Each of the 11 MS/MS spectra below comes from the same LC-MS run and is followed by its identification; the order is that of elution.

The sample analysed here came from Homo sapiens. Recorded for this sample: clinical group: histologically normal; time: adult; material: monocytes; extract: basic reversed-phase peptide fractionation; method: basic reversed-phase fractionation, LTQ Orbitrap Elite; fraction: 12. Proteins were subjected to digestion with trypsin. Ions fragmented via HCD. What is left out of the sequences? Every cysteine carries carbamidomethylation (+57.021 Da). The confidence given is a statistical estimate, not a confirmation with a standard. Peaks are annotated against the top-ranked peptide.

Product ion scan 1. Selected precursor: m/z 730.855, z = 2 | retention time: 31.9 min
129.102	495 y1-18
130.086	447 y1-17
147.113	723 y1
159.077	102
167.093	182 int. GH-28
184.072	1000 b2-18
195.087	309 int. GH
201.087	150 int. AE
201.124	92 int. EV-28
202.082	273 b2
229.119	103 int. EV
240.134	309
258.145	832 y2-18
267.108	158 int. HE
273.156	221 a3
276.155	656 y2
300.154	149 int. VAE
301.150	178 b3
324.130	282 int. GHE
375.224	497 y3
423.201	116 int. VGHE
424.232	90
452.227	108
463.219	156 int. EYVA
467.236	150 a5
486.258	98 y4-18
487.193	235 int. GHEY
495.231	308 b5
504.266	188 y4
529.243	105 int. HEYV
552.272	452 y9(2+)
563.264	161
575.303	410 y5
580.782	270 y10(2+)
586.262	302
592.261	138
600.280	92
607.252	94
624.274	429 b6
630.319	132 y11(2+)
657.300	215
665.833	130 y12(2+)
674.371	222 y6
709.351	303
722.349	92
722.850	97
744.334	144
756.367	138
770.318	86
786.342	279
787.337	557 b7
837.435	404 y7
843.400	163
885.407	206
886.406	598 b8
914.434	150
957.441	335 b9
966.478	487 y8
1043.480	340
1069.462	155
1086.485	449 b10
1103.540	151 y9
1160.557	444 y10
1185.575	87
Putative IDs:
1) (+43.01)-SAVGHEYVAEVEK, 99%
Chemical formula: C63H97N17O23
Monoisotopic mass: 1459.6943 Da

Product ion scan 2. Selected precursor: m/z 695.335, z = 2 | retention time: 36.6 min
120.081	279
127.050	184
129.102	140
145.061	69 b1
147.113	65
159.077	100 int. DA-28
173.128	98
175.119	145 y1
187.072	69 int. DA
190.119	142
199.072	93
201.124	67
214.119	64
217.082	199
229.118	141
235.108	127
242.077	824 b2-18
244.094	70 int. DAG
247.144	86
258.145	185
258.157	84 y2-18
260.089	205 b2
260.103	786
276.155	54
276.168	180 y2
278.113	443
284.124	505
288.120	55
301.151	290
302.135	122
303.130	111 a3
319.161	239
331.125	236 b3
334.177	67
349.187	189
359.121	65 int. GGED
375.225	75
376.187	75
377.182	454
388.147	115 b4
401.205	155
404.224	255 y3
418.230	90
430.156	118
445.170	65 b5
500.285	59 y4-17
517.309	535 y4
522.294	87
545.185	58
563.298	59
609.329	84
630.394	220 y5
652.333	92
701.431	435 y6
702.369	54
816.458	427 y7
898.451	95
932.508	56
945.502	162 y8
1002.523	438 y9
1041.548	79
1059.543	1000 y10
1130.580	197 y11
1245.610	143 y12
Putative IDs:
1) (+43.01)-TDAGGEDAILQTR, 99%
Chemical formula: C55H92N18O24
Monoisotopic mass: 1388.6532 Da

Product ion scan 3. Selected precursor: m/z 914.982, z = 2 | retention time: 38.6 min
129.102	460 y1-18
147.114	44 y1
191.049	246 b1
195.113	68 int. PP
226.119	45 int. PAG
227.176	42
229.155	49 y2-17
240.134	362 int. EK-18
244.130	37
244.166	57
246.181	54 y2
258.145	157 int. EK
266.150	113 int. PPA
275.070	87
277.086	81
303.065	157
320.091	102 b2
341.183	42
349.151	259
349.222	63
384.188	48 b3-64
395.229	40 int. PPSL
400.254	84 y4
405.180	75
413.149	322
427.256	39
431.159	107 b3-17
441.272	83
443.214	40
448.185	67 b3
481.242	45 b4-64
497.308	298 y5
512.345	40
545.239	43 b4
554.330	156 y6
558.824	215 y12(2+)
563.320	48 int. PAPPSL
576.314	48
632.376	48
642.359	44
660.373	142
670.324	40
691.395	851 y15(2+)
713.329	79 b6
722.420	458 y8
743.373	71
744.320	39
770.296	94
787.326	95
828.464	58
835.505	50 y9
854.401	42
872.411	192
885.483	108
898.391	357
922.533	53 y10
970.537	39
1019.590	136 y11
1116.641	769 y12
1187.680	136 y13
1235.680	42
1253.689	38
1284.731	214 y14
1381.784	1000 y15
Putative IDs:
1) (+43.01)-M(+15.99)EKPPAPPSLPAGPPGVK, 99%
Chemical formula: C82H133N21O24S
Monoisotopic mass: 1827.9553 Da

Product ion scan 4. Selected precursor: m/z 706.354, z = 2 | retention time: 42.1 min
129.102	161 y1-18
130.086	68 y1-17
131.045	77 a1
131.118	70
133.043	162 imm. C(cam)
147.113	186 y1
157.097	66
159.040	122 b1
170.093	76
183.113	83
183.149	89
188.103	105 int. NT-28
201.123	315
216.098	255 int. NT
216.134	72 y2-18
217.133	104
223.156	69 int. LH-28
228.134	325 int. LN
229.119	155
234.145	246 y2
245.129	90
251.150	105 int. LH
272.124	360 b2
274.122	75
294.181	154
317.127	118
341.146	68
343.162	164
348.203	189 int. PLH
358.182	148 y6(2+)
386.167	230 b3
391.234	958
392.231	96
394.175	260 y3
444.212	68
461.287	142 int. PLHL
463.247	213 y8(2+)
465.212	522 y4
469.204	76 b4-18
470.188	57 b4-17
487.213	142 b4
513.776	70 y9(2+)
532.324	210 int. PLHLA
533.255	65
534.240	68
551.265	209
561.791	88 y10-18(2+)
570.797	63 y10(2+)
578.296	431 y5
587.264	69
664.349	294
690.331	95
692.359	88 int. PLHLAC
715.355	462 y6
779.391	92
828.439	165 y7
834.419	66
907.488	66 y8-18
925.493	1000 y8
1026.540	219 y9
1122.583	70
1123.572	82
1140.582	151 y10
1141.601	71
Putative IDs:
1) (+43.01)-DLNTPLHLACSK, 99%
Chemical formula: C59H98N18O20S
Monoisotopic mass: 1410.6925 Da

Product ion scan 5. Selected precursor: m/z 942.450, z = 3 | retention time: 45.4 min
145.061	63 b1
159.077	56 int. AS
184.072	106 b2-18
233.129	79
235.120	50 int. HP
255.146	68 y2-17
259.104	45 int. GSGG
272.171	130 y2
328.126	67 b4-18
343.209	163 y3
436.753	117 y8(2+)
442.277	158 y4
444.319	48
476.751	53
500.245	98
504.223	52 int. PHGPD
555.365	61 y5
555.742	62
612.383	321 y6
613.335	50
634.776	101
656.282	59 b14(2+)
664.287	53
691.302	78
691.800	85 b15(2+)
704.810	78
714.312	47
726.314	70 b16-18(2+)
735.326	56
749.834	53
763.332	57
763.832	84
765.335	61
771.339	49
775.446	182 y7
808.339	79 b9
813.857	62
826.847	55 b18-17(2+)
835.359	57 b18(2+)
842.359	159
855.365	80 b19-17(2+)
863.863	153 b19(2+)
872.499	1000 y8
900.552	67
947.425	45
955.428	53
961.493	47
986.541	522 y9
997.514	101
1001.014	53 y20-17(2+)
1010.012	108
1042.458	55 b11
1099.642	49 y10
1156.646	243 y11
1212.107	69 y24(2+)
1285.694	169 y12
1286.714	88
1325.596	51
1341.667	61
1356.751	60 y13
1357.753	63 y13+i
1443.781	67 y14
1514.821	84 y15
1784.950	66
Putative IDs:
1) (+43.01)-TGSGGPGNHPHGPDASAEGLNPYGLVAPR, 99%
Chemical formula: C120H181N39O41
Monoisotopic mass: 2824.3277 Da

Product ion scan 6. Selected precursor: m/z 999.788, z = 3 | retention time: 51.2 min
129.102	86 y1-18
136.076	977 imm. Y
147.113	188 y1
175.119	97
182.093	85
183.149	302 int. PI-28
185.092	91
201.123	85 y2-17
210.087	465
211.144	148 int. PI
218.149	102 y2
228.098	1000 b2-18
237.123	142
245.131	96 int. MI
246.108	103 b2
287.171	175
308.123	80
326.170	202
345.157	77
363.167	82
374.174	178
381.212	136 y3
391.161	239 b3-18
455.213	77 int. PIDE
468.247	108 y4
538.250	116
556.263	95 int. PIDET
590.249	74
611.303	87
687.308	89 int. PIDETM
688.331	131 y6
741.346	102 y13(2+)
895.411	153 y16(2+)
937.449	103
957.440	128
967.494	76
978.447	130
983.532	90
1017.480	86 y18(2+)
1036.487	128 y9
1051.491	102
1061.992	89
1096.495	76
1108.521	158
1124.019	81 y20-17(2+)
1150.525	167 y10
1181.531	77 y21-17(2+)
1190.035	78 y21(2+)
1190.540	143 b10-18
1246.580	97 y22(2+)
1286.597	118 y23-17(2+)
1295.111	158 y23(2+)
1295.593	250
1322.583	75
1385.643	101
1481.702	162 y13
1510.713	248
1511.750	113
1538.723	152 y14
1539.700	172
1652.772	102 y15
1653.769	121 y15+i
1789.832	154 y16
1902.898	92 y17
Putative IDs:
1) (+43.01)-TTYPIDETMIHNGPPHNSNFGYSYAK, 99%
Chemical formula: C133H189N35O43S
Monoisotopic mass: 2996.3399 Da

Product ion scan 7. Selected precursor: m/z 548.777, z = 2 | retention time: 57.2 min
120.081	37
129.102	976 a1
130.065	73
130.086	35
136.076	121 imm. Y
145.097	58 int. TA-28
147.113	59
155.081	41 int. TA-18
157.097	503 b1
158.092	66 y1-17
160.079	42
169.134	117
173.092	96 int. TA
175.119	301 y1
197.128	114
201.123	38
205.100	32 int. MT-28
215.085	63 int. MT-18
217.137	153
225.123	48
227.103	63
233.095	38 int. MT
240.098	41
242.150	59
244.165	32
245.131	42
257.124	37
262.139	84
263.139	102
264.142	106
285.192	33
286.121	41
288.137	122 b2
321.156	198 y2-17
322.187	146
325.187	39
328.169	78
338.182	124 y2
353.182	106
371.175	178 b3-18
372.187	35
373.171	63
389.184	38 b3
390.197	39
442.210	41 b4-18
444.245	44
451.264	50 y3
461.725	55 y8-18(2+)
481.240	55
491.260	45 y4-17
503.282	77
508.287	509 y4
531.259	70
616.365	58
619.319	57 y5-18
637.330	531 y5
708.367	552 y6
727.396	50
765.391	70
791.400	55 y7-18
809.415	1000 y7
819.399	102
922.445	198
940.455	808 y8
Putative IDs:
1) (+43.01)-IMTAEGLYR, 99%
Chemical formula: C47H77N13O15S
Monoisotopic mass: 1095.5383 Da

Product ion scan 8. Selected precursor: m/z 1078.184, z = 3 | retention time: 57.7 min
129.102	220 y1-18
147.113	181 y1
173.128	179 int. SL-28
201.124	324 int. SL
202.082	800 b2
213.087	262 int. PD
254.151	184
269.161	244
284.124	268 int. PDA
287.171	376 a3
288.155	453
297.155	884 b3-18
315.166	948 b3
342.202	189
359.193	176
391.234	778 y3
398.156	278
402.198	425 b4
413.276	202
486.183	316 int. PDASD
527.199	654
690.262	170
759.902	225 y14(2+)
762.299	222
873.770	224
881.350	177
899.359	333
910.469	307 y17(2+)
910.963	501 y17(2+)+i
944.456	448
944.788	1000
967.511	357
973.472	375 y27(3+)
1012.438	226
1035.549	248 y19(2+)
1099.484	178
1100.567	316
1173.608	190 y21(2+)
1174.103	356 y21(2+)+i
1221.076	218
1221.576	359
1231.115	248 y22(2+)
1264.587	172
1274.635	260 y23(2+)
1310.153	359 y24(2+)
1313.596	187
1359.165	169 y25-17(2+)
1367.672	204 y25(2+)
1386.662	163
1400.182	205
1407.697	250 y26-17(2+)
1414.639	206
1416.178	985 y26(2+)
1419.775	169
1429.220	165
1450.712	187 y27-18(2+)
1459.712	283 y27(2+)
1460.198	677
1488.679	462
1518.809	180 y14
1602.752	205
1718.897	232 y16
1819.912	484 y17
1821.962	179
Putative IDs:
1) (+43.01)-ASLSPDASDFEHITAETPSRPLSSTSNPFK, 90%
Chemical formula: C139H214N38O51
Monoisotopic mass: 3231.5320 Da

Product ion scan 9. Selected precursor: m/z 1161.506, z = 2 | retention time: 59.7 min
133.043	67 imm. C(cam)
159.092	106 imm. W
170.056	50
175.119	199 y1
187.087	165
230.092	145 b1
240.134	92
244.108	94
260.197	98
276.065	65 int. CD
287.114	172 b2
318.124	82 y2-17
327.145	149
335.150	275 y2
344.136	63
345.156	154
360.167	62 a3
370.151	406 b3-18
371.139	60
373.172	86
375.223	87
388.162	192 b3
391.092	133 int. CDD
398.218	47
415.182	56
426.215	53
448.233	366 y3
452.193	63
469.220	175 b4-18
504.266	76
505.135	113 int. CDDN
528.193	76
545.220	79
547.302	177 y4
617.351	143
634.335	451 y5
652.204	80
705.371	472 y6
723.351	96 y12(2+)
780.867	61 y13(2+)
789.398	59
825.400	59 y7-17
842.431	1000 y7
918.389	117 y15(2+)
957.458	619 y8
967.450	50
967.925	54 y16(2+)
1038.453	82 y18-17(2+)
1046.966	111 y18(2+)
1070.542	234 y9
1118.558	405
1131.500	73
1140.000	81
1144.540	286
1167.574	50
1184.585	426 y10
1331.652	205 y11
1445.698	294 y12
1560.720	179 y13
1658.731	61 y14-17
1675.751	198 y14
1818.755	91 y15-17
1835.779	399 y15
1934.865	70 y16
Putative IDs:
1) (+43.01)-WGTVCDDNFNIDHASVICR, 99%
Chemical formula: C97H144N30O33S2
Monoisotopic mass: 2320.9954 Da

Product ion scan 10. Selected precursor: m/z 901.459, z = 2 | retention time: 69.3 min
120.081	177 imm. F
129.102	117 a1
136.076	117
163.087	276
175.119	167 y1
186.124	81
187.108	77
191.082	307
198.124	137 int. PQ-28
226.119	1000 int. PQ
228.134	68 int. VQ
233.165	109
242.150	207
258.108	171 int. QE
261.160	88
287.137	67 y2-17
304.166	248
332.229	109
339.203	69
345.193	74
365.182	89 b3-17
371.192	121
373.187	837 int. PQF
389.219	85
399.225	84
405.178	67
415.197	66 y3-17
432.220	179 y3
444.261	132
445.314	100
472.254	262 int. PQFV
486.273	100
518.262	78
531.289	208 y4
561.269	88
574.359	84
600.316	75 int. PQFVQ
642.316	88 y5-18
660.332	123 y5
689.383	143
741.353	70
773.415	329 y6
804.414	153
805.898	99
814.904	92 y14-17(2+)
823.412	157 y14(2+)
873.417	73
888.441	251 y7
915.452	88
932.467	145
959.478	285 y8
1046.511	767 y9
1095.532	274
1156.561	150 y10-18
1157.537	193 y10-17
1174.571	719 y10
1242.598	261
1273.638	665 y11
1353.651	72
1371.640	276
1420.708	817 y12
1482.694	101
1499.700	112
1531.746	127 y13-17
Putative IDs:
1) (+43.01)-LPQFVQSADLEVQER, 99%
Chemical formula: C78H124N22O27
Monoisotopic mass: 1800.9006 Da

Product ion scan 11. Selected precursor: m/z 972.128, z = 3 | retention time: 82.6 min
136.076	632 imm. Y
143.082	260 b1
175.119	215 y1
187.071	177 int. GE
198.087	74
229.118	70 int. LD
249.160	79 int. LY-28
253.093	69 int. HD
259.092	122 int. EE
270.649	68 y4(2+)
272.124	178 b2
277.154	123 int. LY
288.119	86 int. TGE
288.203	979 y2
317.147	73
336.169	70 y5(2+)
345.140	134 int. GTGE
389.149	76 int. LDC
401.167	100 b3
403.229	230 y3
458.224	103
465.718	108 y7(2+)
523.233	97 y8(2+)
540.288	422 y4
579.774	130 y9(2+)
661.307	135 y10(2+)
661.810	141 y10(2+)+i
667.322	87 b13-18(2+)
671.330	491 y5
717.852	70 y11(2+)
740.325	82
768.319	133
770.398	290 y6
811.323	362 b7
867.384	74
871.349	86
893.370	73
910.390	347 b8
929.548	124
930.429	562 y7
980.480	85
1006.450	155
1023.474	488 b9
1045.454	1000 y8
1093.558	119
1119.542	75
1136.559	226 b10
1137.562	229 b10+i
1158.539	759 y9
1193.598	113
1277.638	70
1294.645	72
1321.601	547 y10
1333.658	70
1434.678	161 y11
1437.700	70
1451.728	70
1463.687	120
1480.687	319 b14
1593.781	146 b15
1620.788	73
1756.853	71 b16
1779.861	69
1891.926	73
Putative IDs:
1) (+43.01)-VEESGEHVILGTGELYLDCVMHDLR, 99%
Chemical formula: C124H196N34O43S2
Monoisotopic mass: 2913.3637 Da